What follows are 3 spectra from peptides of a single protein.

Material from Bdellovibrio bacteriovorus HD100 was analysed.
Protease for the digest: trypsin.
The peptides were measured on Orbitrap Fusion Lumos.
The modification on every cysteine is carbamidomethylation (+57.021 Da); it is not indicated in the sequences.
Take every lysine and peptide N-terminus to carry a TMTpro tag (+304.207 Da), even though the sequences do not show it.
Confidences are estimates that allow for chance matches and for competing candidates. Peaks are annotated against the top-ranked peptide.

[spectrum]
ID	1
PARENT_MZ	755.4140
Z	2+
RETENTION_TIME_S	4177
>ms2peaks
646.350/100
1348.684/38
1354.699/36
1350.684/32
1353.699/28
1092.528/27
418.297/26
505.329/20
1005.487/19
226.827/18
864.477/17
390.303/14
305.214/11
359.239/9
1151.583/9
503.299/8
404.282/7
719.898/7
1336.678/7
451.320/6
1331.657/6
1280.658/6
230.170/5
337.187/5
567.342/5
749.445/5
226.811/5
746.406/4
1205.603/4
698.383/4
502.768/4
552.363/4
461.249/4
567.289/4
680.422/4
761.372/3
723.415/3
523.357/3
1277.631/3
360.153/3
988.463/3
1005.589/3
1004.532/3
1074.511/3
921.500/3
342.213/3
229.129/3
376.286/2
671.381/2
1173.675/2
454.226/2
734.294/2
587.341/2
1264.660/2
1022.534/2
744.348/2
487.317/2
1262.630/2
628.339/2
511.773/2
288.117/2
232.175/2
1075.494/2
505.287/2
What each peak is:
229.129,y2-NH3
288.117,internal GTE
305.214,tag ion
342.213,y3-NH3
359.239,y3
360.153,internal PFD
390.303,a1
418.297,b1
487.317,b2-H2O
505.329,b2
628.339,y6-H2O
646.350,y6
744.348,y7-NH3
746.406,p-H2O²⁺
749.445,b4
761.372,y7
864.477,b5
921.500,b6
988.463,y9-NH3
1004.532,b7-H2O
1005.487,y9
1022.534,b7
1074.511,y10-H2O
1075.494,y10-NH3
1092.528,y10
1151.583,b8
1264.660,b9
Call: ISPFDGTELAR (very strong)

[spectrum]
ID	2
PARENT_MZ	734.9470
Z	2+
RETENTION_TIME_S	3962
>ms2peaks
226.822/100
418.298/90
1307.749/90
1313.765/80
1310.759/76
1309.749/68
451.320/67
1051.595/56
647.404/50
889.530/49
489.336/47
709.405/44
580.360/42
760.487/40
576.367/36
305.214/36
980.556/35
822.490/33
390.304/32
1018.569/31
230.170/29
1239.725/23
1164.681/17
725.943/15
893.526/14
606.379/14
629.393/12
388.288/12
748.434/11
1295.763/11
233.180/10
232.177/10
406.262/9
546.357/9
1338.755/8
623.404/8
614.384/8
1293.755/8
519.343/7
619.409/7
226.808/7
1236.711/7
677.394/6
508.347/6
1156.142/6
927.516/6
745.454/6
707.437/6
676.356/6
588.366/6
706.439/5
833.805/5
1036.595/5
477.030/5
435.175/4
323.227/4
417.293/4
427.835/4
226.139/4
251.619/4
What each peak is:
305.214,tag ion
390.304,a1
418.298,b1
451.320,y1
489.336,b2
576.367,b3
580.360,y2
619.409,a4
629.393,b4-H2O
647.404,b4
709.405,y3
725.943,p-H2O²⁺
760.487,b5
822.490,y4
889.530,b6
893.526,y5
980.556,y6
1018.569,b7
1051.595,y7
Call: LASALEEK (very strong)

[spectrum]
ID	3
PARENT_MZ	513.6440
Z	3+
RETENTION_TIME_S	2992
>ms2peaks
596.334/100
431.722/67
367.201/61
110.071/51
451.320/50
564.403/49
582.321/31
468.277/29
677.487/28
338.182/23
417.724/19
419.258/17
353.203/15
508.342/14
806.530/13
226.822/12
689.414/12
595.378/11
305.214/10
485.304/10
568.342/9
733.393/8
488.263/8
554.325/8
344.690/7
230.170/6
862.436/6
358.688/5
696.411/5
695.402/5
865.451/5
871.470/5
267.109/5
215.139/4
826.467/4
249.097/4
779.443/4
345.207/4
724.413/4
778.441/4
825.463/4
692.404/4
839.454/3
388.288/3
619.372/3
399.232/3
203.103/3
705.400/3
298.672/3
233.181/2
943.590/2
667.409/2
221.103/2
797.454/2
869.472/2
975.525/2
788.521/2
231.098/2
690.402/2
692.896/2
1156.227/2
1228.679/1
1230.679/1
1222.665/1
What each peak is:
110.071,imm H
249.097,internal HE-H2O
267.109,internal HE
305.214,tag ion
358.688,b3-NH3²⁺
367.201,b3²⁺
431.722,b4²⁺
451.320,y1
468.277,b1
488.263,b5²⁺
564.403,y2
568.342,a2
596.334,b2
677.487,y3
705.400,a3
733.393,b3
788.521,y4-H2O
806.530,y4
862.436,b4
943.590,y5
975.525,b5
Call: YQHEILK (very strong)

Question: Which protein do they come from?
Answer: 2-hydroxymuconic semialdehyde dehydrogenase (Bd0581, Q6MQ98).

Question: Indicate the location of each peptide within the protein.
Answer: ISPFDGTELAR (23-33), LASALEEK (71-78), YQHEILK (380-386).

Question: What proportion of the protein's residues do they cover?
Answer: 26 of 461 residues, which is 6%.